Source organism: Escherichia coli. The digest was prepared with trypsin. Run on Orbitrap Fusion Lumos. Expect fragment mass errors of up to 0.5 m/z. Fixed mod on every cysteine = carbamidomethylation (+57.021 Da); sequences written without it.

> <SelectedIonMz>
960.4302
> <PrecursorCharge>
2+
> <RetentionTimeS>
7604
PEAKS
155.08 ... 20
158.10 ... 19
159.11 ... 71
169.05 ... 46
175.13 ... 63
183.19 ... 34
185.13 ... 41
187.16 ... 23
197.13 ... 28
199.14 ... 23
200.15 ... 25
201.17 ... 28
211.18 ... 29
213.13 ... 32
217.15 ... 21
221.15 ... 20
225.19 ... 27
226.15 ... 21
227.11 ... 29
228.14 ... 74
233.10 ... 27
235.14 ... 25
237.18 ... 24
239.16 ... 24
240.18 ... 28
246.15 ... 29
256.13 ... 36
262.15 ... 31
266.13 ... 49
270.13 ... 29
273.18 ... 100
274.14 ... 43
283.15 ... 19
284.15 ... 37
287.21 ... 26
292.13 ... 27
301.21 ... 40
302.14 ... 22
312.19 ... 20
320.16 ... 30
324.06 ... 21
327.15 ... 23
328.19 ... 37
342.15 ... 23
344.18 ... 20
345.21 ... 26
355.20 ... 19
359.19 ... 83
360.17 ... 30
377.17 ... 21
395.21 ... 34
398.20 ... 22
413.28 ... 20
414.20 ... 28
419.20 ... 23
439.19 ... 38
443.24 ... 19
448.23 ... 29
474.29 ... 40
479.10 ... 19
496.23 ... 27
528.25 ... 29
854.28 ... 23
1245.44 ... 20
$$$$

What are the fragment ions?
158.10 (y1-NH3); 159.11 (imm(W)); 175.13 (y1); 228.14 (y2-H2O); 246.15 (y2); 273.18 (a2); 283.15 (b2-H2O); 284.15 (b2-NH3); 301.21 (b2); 342.15 (y3-NH3); 359.19 (y3); 448.23 (b3); 474.29 (y4); 854.28 (y7); 1245.44 (y10)

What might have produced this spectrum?
  NWFNLMMEHQDDLAR, 99%

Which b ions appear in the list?
b2 and b3.

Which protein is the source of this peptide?
Succinate-semialdehyde dehydrogenase [NADP(+)] GabD (gabD, P25526), residues 78 to 92.

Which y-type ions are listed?
y1, y2, y3, y4, y7 and y10.

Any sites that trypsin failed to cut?
No missed cleavages.